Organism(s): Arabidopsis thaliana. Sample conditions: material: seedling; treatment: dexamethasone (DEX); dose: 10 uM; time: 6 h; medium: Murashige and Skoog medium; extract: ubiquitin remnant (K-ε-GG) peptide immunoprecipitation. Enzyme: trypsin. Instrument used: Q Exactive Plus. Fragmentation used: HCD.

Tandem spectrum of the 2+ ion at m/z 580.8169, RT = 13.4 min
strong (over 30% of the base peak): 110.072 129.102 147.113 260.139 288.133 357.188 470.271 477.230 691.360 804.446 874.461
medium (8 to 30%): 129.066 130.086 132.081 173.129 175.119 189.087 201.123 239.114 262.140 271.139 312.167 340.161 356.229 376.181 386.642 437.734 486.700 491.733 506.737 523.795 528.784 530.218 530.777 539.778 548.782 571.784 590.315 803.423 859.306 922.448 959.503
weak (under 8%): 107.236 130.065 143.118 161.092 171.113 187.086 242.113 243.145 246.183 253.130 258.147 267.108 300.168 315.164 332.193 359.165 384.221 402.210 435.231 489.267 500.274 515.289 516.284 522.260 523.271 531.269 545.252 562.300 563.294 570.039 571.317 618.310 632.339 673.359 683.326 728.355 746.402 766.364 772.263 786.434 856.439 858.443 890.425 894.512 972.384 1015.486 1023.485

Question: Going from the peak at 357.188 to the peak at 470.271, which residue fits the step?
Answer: They sit 113.083 apart, and that matches leucine or isoleucine (L/I) (residue mass 113.084).

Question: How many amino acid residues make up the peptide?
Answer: It has 9 residues.

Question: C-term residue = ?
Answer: K, lysine.

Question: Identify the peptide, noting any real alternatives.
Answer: NK(+114.04)ITITNDK
ID confidence: very strong

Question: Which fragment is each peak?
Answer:
ion	m/z
y1-H2O	129.102
y1-NH3	130.086
y1	147.113
y2	262.140
b2-NH3	340.161
b2	357.188
y3	376.181
b6-H2O 2+	384.221
b3	470.271
y4	477.230
y8 2+	523.795
b4	571.317
y5	590.315
y6	691.360
y7-H2O	786.434
y7	804.446
Likely also present: TWAGKEENVK (2+), giving y2 246.183, b2 288.133, y4 489.267, y5 618.310, y6 746.402, y7 803.423, y8 874.461, b9 1015.486